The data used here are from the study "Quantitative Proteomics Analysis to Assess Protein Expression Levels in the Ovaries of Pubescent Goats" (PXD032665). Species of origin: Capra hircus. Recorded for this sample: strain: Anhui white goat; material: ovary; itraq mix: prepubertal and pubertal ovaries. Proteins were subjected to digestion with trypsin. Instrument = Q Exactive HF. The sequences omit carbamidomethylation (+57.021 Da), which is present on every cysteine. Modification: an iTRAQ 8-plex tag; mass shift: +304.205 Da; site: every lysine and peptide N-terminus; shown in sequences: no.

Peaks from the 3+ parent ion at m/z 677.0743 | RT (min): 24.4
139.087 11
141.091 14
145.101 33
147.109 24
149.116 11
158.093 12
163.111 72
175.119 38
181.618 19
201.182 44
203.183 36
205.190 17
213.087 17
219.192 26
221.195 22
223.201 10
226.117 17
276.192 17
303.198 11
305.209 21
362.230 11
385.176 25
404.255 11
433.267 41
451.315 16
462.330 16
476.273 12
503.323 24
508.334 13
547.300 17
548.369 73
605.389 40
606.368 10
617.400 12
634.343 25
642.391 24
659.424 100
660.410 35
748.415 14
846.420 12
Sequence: QVTDAETKPK
Confidence: highly likely
PTMs: only the fixed ones
Elemental formula: C68[13C]21H153N22[15N]3O27
Calculated monoisotopic mass: 2028.1983 Da
Matched intensity: 18%
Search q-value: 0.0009
Organism: Capra hircus
Order taken from the database: V2-D4, A5-K8
Peak identities:
* 451.315 = y1
* 548.369 = y2
* 433.267 = b1
* 748.415 = b4
* 605.389 = a3